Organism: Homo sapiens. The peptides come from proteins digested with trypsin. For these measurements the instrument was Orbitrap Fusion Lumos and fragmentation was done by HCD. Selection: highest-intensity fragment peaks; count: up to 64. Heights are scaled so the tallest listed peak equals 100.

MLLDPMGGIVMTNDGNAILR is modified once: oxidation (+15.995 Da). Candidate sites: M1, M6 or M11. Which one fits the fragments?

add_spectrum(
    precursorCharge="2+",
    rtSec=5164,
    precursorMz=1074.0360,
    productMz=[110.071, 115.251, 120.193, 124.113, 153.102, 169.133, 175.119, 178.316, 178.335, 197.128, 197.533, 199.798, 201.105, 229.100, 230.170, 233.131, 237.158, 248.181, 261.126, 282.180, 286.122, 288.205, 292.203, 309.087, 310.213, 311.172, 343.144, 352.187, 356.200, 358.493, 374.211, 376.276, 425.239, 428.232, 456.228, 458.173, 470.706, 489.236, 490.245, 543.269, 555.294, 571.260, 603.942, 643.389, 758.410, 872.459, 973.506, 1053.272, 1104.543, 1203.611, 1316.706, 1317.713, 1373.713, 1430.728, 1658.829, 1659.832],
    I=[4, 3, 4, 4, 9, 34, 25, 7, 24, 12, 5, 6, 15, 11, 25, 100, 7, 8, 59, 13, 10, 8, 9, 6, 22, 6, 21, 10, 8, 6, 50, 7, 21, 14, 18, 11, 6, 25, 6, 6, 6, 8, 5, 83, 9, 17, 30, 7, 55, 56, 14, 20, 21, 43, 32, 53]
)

With the modification at M1, the peptide reads M[Oxidation]LLDPMGGIVMTNDGNAILR. The assignment to M1 agrees with b2 at 261.126, b3 at 374.211 and y16 at 1658.829, while the assignment to M6 does not. Agreement with b2 at 261.126, y10 at 1104.543 and y11 at 1203.611 is found for M1 but not for M11.

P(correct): 99%
Identified fragments: y1 at 175.119; y2 at 288.205; y6 at 643.389; y7 at 758.410; y8 at 872.459; y9 at 973.506; y10 at 1104.543; y11 at 1203.611; y12 at 1316.706; y13 at 1373.713; y14 at 1430.728; y16 at 1658.829; b2 at 261.126; b3 at 374.211; b4 at 489.236; b2-CH4SO at 197.128; b3-CH4SO at 310.213; b3-H2O at 356.200; b4-CH4SO at 425.239; a2 at 233.131; int. PM-CO at 201.105; int. PM at 229.100; int. PMG at 286.122; int. PMGG at 343.144; int. PMGGI at 456.228; int. PMGGIV at 555.294; y12 iso1 at 1317.713; y16 iso1 at 1659.832